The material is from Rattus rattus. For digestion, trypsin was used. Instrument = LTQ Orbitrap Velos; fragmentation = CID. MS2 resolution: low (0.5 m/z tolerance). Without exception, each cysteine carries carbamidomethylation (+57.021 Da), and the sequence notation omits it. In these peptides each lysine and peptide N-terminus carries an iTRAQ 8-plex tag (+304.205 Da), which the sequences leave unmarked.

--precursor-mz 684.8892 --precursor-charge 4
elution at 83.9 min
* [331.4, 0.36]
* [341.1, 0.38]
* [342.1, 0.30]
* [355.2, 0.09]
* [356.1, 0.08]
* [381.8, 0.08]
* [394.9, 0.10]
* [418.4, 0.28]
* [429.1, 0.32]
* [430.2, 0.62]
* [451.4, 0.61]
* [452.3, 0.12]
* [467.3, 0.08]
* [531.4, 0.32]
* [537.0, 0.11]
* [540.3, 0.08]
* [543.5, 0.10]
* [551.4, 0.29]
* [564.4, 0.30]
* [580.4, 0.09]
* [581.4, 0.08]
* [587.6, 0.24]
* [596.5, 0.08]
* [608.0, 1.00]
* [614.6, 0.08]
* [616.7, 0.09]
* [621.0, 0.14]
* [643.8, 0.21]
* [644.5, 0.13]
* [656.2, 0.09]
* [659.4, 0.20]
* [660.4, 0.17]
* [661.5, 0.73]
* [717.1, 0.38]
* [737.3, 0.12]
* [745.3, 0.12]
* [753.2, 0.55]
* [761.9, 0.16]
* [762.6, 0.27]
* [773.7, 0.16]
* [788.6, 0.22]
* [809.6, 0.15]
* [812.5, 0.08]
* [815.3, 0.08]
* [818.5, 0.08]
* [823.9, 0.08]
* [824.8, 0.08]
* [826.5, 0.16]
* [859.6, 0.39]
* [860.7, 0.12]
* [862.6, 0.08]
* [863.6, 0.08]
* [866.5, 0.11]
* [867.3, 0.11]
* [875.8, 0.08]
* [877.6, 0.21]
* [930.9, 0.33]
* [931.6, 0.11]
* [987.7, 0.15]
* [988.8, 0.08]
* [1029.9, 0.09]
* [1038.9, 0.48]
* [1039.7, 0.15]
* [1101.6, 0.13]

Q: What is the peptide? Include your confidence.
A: ILQEAQNLM[Oxidation]ALTNVDTPLK
P(correct): 99%

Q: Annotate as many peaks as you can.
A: 331.4: y3++; 381.8: y4++; 418.4: b1; 451.4: y1; 452.3: y1 isotope; 531.4: b2; 564.4: y2; 596.5: y8++; 608.0: b8++; 659.4: b3; 661.5: y3; 717.1: b10++; 761.9: y11++; 762.6: y4; 773.7: b11++; 788.6: b4; 818.5: y12++; 823.9: b12++; 859.6: b5; 860.7: b5 isotope; 875.8: y13++; 877.6: y5; 930.9: b14++; 1038.9: b16++; 1101.6: b7

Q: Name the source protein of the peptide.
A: Cell division cycle 5-like protein (Cdc5l, O08837, Rattus norvegicus), residues 362 to 380.

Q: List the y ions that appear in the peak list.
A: y1, y2, y3, y4, y5, y8, y11, y12 and y13.

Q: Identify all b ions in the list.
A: b1, b2, b3, b4, b5, b7, b8, b10, b11, b12, b14 and b16.

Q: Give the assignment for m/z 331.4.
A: m/z 331.4: y3++, the last 3 residues (PLK), charge 2+.